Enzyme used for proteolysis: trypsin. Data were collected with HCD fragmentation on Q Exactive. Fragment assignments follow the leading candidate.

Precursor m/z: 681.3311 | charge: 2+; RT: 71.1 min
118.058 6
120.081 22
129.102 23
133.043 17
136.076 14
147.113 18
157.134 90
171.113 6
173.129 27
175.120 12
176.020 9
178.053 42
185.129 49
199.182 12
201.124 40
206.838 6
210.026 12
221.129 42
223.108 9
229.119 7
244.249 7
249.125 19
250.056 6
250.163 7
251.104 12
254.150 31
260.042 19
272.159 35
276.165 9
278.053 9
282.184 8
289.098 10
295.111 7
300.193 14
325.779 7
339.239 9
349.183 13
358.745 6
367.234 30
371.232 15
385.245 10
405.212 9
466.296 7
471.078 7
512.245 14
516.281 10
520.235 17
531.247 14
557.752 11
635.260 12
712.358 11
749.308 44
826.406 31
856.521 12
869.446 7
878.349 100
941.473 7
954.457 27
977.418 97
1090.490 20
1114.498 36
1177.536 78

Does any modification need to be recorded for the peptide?
None to report.

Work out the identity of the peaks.
mz,ion
175.120,y_1 +R
276.165,y_2 +T
405.212,y_3 +E
520.235,y_4 +D
635.260,y_5 +D
749.308,y_6 +N
878.349,y_7 +E
977.418,y_8 +V
1090.490,y_9 +L
1177.536,y_10 +S
185.129,b_2 +AI
272.159,b_3 +S
385.245,b_4 +L
254.150,b_3-H2O
367.234,b_4-H2O
466.296,b_5-H2O
157.134,a_2
173.129,int IS-CO
201.124,int IS
229.119,int VE
282.184,int SLV-H2O
300.193,int SLV

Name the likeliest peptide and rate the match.
AISLVENDDETR
Match probability: 99%
Next best: n/a

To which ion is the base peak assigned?
That's y_7 at m/z 878.349, in other words the last 7 residues (ENDDETR), charge 1+.